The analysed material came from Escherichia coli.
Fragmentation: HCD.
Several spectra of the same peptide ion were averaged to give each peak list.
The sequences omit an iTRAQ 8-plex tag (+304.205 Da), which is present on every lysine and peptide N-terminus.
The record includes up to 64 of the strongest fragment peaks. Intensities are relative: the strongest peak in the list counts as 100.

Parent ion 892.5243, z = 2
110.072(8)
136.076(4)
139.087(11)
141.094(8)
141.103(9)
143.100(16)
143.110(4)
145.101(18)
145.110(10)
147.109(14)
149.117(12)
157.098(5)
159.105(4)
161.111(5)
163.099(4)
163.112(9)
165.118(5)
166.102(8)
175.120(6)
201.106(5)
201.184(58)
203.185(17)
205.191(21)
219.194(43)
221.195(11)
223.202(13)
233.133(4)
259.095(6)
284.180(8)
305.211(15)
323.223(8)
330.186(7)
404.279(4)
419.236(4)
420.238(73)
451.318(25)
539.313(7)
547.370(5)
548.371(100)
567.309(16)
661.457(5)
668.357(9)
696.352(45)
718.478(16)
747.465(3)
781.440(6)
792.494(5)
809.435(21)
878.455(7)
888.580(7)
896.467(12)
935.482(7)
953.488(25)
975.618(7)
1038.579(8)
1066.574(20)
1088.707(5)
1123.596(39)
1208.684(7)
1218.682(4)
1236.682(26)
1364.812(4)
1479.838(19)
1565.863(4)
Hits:
  DFELSGIGLPK 99%
Modified residues: only the fixed ones; Molecular formula: C68[13C]14H134N18[15N]2O23; Calculated mass: 1783.0341 Da; Explained intensity: 56%; Protein: Oligopeptidase A (prlC, P27298); Protein positions: 136-146; Species: Escherichia coli
Fragment annotation:
110.072(8) "?"
136.076(4) "?"
139.087(11) "?"
141.094(8) "?"
141.103(9) "?"
143.100(16) "?"
143.110(4) "?"
145.101(18) "?"
145.110(10) "?"
147.109(14) "?"
149.117(12) "?"
157.098(5) "?"
159.105(4) "?"
161.111(5) "?"
163.099(4) "?"
163.112(9) "?"
165.118(5) "?"
166.102(8) "?"
175.120(6) "?"
201.106(5) "?"
201.184(58) "?"
203.185(17) "?"
205.191(21) "?"
219.194(43) "?"
221.195(11) "?"
223.202(13) "?"
233.133(4) "?"
259.095(6) "?"
284.180(8) "?"
305.211(15) "whole tag"
323.223(8) "?"
330.186(7) "?"
404.279(4) "?"
419.236(4) "?"
420.238(73) "b1"
451.318(25) "y1"
539.313(7) "a2"
547.370(5) "?"
548.371(100) "y2"
567.309(16) "b2"
661.457(5) "y3"
668.357(9) "a3"
696.352(45) "b3"
718.478(16) "y4"
747.465(3) "?"
781.440(6) "a4"
792.494(5) "?"
809.435(21) "b4"
878.455(7) "b5-H2O"
888.580(7) "y6"
896.467(12) "b5"
935.482(7) "b6-H2O"
953.488(25) "b6"
975.618(7) "y7"
1038.579(8) "a7"
1066.574(20) "b7"
1088.707(5) "y8"
1123.596(39) "b8"
1208.684(7) "a9"
1218.682(4) "?"
1236.682(26) "b9"
1364.812(4) "y10"
1479.838(19) "?"
1565.863(4) "?"